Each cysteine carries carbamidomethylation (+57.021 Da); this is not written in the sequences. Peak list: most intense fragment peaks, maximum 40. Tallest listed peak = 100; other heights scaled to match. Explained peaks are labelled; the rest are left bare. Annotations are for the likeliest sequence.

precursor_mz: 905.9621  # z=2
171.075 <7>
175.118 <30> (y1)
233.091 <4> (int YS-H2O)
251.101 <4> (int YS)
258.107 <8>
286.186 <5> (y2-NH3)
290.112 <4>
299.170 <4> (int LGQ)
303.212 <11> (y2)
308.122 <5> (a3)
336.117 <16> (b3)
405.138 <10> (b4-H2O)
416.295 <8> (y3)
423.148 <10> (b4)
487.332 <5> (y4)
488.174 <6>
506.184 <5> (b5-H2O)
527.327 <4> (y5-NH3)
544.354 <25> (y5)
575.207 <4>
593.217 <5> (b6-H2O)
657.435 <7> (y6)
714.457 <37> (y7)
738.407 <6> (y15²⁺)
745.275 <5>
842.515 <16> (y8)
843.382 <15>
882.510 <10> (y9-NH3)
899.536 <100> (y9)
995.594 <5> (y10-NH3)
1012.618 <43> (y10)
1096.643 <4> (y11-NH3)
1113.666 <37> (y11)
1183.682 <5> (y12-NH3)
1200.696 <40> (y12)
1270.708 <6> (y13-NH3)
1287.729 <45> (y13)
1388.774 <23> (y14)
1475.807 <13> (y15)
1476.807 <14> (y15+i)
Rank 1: DGYSTSSTLGQGIGAIKR - 99%
PTMs: none
Matched intensity: 92%
Bonds covered: 15 of 17
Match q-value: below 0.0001
From protein: Anti-sigma regulatory factor, serine/threonine protein kinase (Fjoh_3134, A5FF68)
Precursor neutral mass: 1809.910 Da

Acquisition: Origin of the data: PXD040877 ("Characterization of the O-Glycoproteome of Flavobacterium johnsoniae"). The analysed material came from Flavobacterium johnsoniae UW101. Conditions of this sample: strain: UW101; material: soluble fraction; extract: SDS-PAGE gel bands, trypsin digest. For digestion, trypsin was used. For these measurements the instrument was Orbitrap Fusion Lumos.